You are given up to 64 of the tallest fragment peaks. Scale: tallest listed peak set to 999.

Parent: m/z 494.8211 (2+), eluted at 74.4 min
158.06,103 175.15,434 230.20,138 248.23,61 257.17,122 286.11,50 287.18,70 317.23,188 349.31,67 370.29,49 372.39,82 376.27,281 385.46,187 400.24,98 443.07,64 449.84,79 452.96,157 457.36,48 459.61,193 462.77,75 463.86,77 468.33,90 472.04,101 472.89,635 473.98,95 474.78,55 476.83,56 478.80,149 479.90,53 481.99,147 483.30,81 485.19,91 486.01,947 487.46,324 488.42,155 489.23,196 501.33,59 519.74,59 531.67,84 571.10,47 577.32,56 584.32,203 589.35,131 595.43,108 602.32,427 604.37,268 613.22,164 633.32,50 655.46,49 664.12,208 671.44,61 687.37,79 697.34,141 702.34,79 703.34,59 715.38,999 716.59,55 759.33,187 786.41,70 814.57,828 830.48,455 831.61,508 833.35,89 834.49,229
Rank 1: (tmt)-GLTTLVR - firm, 99%
PTMs: a TMT 6/10/11-plex tag on the N-terminus
Precursor error: -0.3 ppm
Bond coverage: 6 of 6
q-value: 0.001
Precursor neutral mass: 987.628 Da
Order not shown by the fragments: none
Labelled peaks: y1-NH3 158.06, y1 175.15, y2-NH3 257.17, b1 287.18, y3-NH3 370.29, a2 372.39, b2 400.24, b3-H2O 483.30, precursor-H2O^2 486.01, b3 501.33, b4-H2O 584.32, y5 589.35, b4 602.32, b5-H2O 697.34, y6 702.34, b5 715.38, b6 814.57

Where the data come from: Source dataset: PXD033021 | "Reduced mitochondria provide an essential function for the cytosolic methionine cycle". Organism of origin: Paratrimastix pyriformis. Sample details: material: cells; tmt channels: differential centrifugation subcellular fractions (LOPIT). Proteolytic enzyme: trypsin. Instrument used: Orbitrap Fusion. Fragmentation used: CID. MS2 resolution: low (0.5 m/z tolerance).